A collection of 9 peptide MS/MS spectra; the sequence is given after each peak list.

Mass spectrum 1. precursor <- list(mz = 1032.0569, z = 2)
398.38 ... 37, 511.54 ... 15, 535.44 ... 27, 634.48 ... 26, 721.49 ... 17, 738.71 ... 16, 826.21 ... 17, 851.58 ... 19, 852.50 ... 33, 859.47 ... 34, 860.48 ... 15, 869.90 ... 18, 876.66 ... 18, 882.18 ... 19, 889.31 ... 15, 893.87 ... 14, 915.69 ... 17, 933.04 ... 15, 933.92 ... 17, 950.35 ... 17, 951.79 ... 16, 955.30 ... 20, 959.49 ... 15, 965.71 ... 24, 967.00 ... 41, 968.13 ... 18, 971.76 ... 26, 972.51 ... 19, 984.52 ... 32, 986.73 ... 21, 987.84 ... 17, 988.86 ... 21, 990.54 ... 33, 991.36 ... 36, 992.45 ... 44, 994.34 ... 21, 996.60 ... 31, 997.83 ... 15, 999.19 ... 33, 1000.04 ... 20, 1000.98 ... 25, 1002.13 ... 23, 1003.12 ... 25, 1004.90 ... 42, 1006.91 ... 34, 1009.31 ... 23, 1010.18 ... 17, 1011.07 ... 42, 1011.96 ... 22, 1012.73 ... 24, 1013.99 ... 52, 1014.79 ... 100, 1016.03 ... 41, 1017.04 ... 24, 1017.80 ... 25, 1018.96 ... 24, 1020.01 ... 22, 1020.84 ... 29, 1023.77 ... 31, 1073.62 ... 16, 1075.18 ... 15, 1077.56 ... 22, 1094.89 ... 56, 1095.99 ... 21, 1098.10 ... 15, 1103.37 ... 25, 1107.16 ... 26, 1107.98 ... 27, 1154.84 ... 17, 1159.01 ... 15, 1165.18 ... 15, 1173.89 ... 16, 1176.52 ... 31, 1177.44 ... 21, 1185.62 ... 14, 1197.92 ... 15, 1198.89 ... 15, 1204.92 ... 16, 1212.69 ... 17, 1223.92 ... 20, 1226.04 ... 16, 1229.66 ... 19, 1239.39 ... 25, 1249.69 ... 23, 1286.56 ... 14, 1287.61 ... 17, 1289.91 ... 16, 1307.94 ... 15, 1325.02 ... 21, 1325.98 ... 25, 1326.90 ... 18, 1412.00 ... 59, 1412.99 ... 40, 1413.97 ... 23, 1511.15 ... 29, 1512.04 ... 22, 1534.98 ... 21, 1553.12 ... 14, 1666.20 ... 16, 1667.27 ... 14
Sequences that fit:
1. EPVQVVSTEAGDIQVLPGPK (0.99)
Measured neutral mass: 2062.099 Da
Order not shown by the fragments: E1-V3, Q4-V5, Q14-V15, P17-K20
Annotated peaks:
y4 398.38
y5 511.54
y7 738.71
y8 851.58
y9 967.00
y10 1023.77
y11 1094.89
y12 1223.92
y13 1325.02
y14 1412.00
y15 1511.15
y17++ 869.90
b12 1212.69
b13 1325.98
b15 1553.12
b16 1666.20
b5-H2O 535.44
b6-H2O 634.48
b9-H2O 951.79
b15-H2O 1534.98
b13-H2O or y13-NH3 1307.94
y9 iso1 968.13
y11 iso1 1095.99
b13 iso1 1326.90
y14 iso1 1412.99
y15 iso1 1512.04
b16 iso1 1667.27

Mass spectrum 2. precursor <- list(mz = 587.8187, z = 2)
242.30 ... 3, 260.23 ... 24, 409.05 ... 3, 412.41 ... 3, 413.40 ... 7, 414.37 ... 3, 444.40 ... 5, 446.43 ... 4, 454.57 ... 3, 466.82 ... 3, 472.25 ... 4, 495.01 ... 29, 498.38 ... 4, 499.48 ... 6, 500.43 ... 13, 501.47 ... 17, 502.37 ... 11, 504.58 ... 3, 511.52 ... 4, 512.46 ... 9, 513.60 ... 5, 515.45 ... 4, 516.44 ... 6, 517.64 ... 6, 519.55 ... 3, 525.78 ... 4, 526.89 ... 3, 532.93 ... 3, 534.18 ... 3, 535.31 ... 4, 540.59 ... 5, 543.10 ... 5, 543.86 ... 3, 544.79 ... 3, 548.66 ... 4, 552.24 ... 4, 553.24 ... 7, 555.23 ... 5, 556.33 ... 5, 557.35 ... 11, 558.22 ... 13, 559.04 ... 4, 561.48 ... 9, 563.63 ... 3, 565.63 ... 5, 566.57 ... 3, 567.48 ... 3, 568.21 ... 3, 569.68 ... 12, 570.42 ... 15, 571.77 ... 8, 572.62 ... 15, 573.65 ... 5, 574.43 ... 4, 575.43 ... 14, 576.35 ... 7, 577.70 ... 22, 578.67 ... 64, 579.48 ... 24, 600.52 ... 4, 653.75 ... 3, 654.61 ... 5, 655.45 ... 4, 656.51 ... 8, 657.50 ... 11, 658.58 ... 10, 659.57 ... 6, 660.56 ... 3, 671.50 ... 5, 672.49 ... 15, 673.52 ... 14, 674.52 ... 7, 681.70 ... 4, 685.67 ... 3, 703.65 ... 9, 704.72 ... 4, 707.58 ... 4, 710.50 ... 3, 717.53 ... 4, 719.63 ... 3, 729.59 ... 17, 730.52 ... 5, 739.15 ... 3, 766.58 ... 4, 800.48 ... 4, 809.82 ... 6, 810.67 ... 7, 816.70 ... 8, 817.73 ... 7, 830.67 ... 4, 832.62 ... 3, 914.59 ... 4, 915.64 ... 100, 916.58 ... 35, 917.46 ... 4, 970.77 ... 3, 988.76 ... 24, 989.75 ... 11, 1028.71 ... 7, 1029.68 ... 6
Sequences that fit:
1. SVGDLKEADLK (0.99)
Measured neutral mass: 1173.623 Da
Order not shown by the fragments: S1-V2, G3-D4, A8-D9
Annotated peaks:
y2 260.23
y4 446.43
y5 575.43
y6 703.65
y7 816.70
y9 988.76
y9++ 495.01
b6 600.52
b7 729.59
b9 915.64
b10 1028.71
p-H2O++ 578.67
y5 iso1 576.35
y6 iso1 704.72
b7 iso1 730.52
b9 iso1 916.58
y9 iso1 989.75
b10 iso1 1029.68

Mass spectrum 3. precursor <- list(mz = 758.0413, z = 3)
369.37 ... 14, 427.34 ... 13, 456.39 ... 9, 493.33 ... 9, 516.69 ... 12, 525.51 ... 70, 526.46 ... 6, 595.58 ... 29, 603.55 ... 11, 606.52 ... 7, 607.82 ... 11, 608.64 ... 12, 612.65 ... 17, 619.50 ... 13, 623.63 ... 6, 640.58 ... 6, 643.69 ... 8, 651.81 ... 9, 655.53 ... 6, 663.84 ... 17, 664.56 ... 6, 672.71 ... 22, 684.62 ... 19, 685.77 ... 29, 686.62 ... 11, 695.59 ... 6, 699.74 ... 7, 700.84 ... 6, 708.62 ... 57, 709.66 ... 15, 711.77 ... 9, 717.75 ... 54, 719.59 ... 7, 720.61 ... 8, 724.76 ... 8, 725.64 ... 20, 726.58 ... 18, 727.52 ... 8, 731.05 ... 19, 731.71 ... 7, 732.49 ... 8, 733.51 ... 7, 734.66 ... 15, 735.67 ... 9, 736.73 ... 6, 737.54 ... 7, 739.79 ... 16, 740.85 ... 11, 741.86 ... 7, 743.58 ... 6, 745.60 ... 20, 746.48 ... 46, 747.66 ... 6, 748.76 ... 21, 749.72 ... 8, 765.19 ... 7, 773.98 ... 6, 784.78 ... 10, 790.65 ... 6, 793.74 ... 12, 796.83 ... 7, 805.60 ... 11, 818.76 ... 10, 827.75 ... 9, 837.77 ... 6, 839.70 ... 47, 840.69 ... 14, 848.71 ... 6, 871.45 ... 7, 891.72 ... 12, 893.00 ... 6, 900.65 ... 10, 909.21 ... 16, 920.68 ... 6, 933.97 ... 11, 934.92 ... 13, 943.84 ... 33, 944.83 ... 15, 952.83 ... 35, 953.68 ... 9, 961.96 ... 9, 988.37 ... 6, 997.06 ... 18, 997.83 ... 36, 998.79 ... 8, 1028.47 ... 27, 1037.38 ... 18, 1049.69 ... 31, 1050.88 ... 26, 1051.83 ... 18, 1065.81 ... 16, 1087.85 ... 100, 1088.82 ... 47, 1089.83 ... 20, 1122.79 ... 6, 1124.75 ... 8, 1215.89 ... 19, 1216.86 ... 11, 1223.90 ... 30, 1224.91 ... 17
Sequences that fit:
1. KAPGQLMLPEGTPM(ox)ADYSPPR (0.99)
Measured neutral mass: 2271.102 Da
Order not shown by the fragments: K1-A2, P3-L6, P9-E10, P13-M14, A15-D16, P19-R21
Annotated peaks:
y3 369.37
y4 456.39
y5 619.50
y7 805.60
y9 1049.69
y9++ 525.51
y13++ 717.75
y14++ 773.98
y19++ 1037.38
b6 595.58
b10 1065.81
b11 1122.79
b12 1223.90
b12++ 612.65
b16++ 827.75
b17++ 909.21
b18++ 952.83
b12-H2O++ 603.55
b16-H2O++ 818.76
b18-H2O++ 943.84
b7-H2O or y13-H2O++ 708.62
b14++ or y6 734.66
b8 or y15++ 839.70
y9 iso1 1050.88
b12 iso1 1224.91

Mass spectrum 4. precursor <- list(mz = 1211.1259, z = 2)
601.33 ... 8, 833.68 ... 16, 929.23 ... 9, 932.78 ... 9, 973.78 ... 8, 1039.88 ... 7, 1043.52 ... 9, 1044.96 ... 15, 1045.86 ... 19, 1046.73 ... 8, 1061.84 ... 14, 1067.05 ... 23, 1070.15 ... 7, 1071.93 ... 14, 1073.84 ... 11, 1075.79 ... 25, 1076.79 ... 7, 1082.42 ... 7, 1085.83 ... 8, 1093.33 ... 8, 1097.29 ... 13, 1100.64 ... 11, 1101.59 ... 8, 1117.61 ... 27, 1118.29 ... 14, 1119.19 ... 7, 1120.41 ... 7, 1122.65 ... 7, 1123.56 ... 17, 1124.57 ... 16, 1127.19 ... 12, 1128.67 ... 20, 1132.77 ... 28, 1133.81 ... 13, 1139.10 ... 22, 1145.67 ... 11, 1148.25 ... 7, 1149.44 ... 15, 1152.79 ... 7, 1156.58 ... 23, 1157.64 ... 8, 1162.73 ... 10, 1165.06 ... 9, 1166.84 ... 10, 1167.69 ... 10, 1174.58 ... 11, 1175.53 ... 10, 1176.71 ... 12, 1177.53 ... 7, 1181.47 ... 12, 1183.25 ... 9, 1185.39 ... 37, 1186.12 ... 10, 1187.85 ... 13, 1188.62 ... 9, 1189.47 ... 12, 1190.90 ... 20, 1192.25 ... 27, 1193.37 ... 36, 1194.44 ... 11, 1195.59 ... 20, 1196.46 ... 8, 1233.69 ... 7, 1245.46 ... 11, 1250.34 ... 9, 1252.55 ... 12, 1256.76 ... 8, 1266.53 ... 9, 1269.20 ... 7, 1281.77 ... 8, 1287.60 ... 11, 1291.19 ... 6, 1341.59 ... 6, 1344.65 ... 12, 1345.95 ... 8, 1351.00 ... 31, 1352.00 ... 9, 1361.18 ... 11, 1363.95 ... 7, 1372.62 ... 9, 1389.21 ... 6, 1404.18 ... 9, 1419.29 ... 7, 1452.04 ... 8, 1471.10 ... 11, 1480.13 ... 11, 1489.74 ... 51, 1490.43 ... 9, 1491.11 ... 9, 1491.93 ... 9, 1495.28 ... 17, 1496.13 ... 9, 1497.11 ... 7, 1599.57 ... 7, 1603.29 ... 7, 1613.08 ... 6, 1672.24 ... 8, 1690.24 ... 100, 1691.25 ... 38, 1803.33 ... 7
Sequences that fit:
1. EVFNELPLEFAAEVNQLMSLK (0.90)
Measured neutral mass: 2420.237 Da
Order not shown by the fragments: E1-V2, F3-E5, P7-L8, F10-A11, N15-K21
Annotated peaks:
y7 833.68
y8 932.78
y9 1061.84
y10 1132.77
y12 1351.00
y13 1480.13
y15 1690.24
y16 1803.33
y19++ 1097.29
b9 1071.93
b13 1489.74
y15-H2O 1672.24
b5-H2O 601.33
y10 iso1 1133.81
y12 iso1 1352.00
y15 iso1 1691.25

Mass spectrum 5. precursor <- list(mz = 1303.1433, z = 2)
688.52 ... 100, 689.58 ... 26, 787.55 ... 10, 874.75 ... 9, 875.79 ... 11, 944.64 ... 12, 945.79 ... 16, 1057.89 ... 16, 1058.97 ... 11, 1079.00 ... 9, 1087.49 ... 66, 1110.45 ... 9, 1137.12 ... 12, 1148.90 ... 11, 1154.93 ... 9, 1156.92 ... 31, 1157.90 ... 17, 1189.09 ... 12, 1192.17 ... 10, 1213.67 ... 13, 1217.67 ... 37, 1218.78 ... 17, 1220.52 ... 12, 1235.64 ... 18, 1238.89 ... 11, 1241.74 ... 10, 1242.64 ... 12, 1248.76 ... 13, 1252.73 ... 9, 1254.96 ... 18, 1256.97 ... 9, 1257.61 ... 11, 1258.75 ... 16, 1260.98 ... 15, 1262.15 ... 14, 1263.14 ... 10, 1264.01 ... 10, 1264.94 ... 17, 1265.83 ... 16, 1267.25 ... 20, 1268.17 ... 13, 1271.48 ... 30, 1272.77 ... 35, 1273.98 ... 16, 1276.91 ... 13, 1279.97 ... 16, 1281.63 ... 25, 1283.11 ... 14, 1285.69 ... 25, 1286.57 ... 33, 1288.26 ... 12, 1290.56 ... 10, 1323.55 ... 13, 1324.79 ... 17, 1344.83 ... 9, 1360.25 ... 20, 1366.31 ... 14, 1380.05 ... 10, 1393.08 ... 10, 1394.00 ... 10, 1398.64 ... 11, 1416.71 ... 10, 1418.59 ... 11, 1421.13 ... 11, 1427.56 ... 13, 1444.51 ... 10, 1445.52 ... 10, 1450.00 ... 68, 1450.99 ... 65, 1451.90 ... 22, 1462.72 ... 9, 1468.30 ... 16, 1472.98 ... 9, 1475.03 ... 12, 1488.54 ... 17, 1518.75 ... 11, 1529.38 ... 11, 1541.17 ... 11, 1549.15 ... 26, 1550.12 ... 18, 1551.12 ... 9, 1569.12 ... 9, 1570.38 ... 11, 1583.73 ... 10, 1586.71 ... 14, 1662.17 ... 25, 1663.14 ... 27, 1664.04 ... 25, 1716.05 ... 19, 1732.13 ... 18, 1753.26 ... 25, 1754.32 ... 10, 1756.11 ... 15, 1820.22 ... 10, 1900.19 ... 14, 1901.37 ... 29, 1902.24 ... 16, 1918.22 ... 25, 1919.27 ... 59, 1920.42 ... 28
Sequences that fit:
1. YAVVPDEAVLVGQM(ox)GDASVPDTDIK (0.90)
Measured neutral mass: 2604.272 Da
Order not shown by the fragments: Y1-V4, P5-V9, M14-D16, P20-K25
Annotated peaks:
y6 688.52
y7 787.55
y8 874.75
y9 945.79
y12 1264.94
y13 1393.08
y14 1450.00
y15 1549.15
y16 1662.17
y21++ 1087.49
b9 944.64
b10 1057.89
b11 1156.92
b17 1732.13
b19 1918.22
b19-H2O 1900.19
y6 iso1 689.58
b10 iso1 1058.97
b11 iso1 1157.90
y12 iso1 1265.83
y13 iso1 1394.00
y14 iso1 1450.99
y15 iso1 1550.12
y16 iso1 1663.14

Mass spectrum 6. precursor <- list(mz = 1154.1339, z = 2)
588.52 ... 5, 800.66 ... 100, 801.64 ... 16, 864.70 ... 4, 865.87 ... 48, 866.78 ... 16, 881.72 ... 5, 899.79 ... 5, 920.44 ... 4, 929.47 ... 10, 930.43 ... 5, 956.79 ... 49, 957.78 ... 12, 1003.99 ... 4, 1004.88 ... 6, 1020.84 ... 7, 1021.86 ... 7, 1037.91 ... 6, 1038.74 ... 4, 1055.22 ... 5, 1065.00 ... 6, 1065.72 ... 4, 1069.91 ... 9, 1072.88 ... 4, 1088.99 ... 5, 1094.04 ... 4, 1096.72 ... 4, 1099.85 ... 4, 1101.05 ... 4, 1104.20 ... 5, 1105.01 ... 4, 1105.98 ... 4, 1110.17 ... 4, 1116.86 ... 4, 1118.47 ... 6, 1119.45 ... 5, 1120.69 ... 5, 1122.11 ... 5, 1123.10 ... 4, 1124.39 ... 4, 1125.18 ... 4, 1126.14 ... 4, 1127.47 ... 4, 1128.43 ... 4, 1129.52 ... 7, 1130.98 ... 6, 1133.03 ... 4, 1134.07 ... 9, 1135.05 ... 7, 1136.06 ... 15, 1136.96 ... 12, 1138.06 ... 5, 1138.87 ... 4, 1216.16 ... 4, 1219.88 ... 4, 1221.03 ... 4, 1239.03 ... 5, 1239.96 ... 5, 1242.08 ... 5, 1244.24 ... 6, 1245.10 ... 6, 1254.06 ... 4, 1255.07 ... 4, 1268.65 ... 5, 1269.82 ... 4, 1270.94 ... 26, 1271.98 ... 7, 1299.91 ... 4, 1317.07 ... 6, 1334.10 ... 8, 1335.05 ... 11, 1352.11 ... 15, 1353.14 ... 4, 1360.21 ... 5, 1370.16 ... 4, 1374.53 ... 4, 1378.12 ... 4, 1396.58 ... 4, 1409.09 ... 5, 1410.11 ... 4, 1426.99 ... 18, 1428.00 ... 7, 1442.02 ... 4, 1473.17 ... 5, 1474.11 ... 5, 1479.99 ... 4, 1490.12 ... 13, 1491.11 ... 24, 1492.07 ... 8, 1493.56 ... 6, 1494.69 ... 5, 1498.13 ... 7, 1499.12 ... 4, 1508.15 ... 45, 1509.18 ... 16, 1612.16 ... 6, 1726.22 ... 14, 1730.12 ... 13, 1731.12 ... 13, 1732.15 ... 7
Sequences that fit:
1. IEILINNAGVNSIGVPDLEQAK (0.99)
Measured neutral mass: 2306.253 Da
Order not shown by the fragments: I1-I5, G9-V10, N11-S12, P16-D17, L18-K22
Annotated peaks:
y5 588.52
y7 800.66
y8 899.79
y9 956.79
y10 1069.91
y12 1270.94
y14 1426.99
y15 1498.13
y16 1612.16
y17 1726.22
b10 1037.91
b12 1239.03
b13 1352.11
b15 1508.15
y15-H2O 1479.99
b8-NH3 864.70
b10-NH3 1020.84
b13-H2O 1334.10
b13-NH3 1335.05
b15-H2O 1490.12
b15-NH3 1491.11
y7 iso1 801.64
y9 iso1 957.78
b10 iso1 1038.74
b12 iso1 1239.96
y12 iso1 1271.98
b13 iso1 1353.14
y14 iso1 1428.00
b15-NH3 iso1 1492.07
y15 iso1 1499.12
b15 iso1 1509.18

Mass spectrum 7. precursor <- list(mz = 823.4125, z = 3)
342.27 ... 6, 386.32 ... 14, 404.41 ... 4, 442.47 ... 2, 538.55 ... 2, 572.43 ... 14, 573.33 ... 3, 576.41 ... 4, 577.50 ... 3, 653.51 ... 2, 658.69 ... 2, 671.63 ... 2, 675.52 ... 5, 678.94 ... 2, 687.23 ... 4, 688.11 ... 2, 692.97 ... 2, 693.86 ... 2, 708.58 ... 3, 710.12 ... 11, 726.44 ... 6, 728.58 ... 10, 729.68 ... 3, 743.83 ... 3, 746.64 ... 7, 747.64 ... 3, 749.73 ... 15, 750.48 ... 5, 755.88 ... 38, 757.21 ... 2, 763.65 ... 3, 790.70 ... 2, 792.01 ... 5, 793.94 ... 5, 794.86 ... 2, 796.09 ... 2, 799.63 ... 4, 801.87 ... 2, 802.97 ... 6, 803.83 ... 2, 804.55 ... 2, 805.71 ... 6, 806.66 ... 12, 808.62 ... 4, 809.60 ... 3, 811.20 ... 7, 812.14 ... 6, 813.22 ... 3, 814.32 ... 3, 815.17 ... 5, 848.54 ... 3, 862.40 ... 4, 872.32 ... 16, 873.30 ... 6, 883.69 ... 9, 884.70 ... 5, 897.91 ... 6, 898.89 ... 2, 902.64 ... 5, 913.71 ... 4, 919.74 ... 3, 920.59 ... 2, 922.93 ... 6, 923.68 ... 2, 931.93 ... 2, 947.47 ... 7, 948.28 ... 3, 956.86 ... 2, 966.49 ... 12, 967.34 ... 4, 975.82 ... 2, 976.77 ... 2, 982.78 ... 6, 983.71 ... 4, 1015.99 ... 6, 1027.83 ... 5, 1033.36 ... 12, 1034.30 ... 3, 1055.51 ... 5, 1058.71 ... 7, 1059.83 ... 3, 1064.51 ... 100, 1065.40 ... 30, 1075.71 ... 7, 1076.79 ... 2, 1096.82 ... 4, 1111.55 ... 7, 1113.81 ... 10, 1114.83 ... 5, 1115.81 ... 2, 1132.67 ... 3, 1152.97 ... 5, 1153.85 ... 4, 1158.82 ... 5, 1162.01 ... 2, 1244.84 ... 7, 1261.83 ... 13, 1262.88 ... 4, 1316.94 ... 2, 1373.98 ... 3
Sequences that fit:
1. FGHPVSTPGSEGYGIVHAVGDGVTK (0.99)
Measured neutral mass: 2467.216 Da
Order not shown by the fragments: F1-H3, P4-V5, S6-T7, P8-E11, G12-I15, G20-D21, G22-K25
Annotated peaks:
y4 404.41
y6 576.41
y7 675.52
y8 746.64
y9 883.69
y10 982.78
y18++ 872.32
y22++ 1064.51
y22+++ 710.12
b3 342.27
b5 538.55
b7 726.44
b11 1096.82
b21++ 1033.36
y4-H2O 386.32
y8-H2O 728.58
y23-H2O+++ 749.73
y8-H2O iso1 729.68
y8 iso1 747.64
y9 iso1 884.70
y10 iso1 983.71

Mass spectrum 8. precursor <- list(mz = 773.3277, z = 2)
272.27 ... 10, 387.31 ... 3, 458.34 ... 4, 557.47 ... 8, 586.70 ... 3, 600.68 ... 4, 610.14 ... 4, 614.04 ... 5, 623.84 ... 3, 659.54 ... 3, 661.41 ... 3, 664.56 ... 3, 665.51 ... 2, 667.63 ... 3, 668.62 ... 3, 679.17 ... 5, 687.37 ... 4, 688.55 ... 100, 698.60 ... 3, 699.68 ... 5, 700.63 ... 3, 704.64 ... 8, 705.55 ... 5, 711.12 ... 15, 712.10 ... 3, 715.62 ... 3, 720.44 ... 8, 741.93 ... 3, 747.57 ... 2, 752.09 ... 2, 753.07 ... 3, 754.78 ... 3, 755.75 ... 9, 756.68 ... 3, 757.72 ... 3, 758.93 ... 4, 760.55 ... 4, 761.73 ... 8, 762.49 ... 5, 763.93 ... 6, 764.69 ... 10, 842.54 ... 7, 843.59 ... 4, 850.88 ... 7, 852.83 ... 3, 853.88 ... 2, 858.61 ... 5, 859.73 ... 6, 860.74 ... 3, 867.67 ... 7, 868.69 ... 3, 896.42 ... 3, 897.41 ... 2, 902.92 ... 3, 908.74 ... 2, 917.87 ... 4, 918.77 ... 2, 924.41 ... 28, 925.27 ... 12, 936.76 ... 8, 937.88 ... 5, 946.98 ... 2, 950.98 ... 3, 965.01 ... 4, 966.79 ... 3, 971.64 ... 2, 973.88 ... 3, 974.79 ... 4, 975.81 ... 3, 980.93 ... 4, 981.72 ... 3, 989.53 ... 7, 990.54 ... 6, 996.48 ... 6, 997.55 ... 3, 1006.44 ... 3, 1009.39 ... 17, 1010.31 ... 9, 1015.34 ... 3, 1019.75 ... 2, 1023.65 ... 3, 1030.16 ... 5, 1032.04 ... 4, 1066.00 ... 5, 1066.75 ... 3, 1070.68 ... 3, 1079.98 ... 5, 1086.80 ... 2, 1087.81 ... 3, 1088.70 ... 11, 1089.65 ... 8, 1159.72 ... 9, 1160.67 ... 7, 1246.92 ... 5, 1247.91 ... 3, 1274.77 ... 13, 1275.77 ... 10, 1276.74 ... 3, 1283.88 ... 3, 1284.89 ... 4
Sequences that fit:
1. DFGDDEYFVADPR (0.99)
Measured neutral mass: 1544.641 Da
Order not shown by the fragments: D1-F2, G3-E6, P12-R13
Annotated peaks:
y2 272.27
y3 387.31
y4 458.34
y5 557.47
y6 704.64
y7 867.67
y11 1283.88
b7 842.54
b8 989.53
b9 1088.70
b10 1159.72
b11 1274.77
b6-H2O 661.41
b8-H2O 971.64
b9-H2O 1070.68
p-H2O++ 764.69
b7 iso1 843.59
y7 iso1 868.69
b9 iso1 1089.65
b10 iso1 1160.67
b11 iso1 1275.77

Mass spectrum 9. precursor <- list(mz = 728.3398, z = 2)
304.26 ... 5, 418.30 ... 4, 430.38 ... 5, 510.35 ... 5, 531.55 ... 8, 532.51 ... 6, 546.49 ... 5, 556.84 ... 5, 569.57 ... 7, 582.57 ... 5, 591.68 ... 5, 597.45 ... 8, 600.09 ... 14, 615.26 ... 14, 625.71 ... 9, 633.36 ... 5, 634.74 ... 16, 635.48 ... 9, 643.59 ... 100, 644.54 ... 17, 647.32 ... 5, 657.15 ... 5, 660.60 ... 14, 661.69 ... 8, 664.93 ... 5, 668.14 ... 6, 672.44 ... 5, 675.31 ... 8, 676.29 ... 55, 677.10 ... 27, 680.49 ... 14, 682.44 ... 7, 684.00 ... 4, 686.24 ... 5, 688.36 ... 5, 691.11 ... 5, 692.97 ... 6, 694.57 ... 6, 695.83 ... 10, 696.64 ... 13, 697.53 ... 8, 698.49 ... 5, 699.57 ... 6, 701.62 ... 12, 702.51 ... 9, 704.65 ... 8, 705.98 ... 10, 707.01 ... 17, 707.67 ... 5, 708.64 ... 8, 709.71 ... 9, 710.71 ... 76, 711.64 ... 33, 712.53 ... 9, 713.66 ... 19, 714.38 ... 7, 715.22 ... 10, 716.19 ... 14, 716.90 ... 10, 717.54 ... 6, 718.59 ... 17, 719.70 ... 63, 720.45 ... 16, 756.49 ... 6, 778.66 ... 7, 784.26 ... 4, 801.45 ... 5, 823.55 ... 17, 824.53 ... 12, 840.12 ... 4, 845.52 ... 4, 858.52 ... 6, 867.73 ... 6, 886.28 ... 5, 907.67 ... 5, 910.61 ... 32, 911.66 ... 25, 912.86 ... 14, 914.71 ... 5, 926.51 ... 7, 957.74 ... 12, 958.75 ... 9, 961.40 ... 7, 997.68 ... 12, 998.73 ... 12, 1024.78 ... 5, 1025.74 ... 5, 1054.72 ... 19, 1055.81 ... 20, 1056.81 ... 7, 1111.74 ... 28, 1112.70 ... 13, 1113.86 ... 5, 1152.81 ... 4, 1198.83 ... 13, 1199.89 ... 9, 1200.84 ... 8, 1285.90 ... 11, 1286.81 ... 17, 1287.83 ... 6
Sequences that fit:
1. AVSSGGSSYENLER (0.99)
Measured neutral mass: 1454.665 Da
Order not shown by the fragments: N11-L12, E13-R14
Annotated peaks:
y2 304.26
y4 531.55
y5 660.60
y6 823.55
y7 910.61
y8 997.68
y9 1054.72
y10 1111.74
y11 1198.83
y11++ 600.09
y12 1285.90
y12++ 643.59
y13++ 692.97
b7 546.49
b12 1152.81
b10-H2O 907.67
p-H2O++ 719.70
y5 iso1 661.69
y6 iso1 824.53
y10 iso1 1112.70
y11 iso1 1199.89

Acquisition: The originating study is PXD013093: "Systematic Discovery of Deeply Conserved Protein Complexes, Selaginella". Material from Selaginella moellendorffii was analysed. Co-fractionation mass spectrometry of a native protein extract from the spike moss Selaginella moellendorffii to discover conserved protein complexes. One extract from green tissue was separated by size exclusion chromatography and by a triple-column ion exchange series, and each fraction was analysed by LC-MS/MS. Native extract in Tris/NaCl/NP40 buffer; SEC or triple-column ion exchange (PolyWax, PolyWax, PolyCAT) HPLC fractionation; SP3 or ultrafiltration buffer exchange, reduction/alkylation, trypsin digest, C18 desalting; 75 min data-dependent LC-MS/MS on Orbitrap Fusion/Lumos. Protease: trypsin. The instrument was Orbitrap Fusion Lumos. Fragment masses are of low resolution, good to about 0.5 m/z.